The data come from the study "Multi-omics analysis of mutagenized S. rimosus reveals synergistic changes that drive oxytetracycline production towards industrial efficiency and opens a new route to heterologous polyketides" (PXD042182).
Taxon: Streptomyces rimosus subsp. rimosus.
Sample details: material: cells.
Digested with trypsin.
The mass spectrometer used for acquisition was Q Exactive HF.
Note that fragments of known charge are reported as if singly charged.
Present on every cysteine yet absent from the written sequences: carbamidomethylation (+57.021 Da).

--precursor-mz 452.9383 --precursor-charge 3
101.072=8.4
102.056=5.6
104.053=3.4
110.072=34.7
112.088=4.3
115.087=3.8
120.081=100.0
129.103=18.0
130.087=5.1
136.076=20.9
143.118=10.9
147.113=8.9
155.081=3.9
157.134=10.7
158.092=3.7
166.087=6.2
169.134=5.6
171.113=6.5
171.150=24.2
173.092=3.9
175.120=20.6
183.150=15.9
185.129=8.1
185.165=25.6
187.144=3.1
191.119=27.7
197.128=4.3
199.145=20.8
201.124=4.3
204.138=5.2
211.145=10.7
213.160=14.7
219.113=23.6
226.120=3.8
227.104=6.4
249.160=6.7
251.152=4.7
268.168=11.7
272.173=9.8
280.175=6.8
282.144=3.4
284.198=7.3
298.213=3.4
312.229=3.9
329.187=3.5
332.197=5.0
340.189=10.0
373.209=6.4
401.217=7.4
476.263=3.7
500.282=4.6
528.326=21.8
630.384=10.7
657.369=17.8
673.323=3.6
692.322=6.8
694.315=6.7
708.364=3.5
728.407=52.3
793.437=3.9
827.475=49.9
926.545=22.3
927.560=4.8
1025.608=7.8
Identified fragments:
ion	m/z
y1 +R	175.120
y2 +P	272.173
y5 +GAK	528.326
y6 +E	657.369
y6(2+)	329.187
y7 +A	728.407
y8 +V	827.475
y9 +V	926.545
y10 +V	1025.608
b2 +FA	219.113
b3 +I	332.197
y1-NH3	158.092
a2	191.119
internal VA-CO	143.118
internal AI-CO	157.134
internal VA	171.113
internal VV-CO	171.150
internal AI	185.129
internal IV-CO	185.165
internal VV	199.145
internal IV	213.160
internal AIV	284.198
internal VVV	298.213
internal IVV	312.229
immonium E	102.056
immonium R-NH3	112.088
immonium F	120.081
Match: FAIVVVAEGAKPR
Assignment confidence: confident
Modified residues: none | Formula: C63H105N17O16 | Monoisotopic mass: 1355.7925 Da | Explained intensity: 64% | Bonds covered: 9 of 12 | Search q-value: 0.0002 | From protein: ATP-dependent 6-phosphofructokinase (pfkA2, A0ABY3ZCT0) | Organism: Streptomyces rimosus | Order taken from the database: F1-A2, G9-K11